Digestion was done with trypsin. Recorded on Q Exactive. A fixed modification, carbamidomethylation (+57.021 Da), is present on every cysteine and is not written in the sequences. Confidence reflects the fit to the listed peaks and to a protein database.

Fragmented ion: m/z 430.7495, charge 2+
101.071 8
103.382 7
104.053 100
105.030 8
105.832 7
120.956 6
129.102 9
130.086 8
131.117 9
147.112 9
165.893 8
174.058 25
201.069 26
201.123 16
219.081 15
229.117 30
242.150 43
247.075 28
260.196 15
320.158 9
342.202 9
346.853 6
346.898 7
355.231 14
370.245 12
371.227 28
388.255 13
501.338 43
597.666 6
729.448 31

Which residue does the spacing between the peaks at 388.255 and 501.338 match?
Measured gap 113.083 versus residue mass 113.084: a match to leucine or isoleucine (L/I).

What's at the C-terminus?
Lysine (K)

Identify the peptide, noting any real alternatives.
MDILQLK
Confidence in the match: 99%

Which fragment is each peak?
147.112 -> y(1), 260.196 -> y(2), 388.255 -> y(3), 501.338 -> y(4), 729.448 -> y(6), 247.075 -> b(2), 129.102 -> y(1)-H2O, 130.086 -> y(1)-NH3, 370.245 -> y(3)-H2O, 371.227 -> y(3)-NH3, 219.081 -> a(2), 201.123 -> internal DI-CO, 229.117 -> internal DI, 242.150 -> internal LQ, 342.202 -> internal DIL, 355.231 -> internal ILQ, 101.071 -> immonium Q, 104.053 -> immonium M

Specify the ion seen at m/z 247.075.
The signal at m/z 247.075 corresponds to b(2), namely the first 2 residues (MD), charge 1+.

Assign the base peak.
m/z 104.053 is identified as immonium M, representing the immonium ion of methionine.